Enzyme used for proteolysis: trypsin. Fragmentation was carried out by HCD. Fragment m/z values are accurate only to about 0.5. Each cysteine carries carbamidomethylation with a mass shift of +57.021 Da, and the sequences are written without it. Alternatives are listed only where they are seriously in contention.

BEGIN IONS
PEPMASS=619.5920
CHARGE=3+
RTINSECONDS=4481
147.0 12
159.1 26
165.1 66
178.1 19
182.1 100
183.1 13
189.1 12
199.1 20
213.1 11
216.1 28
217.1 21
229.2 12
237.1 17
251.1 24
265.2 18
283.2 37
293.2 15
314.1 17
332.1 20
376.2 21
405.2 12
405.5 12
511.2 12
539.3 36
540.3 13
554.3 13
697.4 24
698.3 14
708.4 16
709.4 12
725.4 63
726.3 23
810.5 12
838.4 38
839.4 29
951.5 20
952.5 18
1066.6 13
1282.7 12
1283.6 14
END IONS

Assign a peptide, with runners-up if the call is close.
GNDDHWIIDTDYETY
Match probability: 0.99
Close rivals: none close

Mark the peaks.
y1 182.1
b6 725.4
b7 or b14²⁺ 838.4
y2 283.2
b5 539.3
W immonium 159.1
b6 iso1 726.3
b8 951.5
y2-H2O 265.2
b6-NH3 708.4
b9 1066.6
b5 iso1 540.3
a5 511.2
b11 1282.7

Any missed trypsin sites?
No missed cleavages.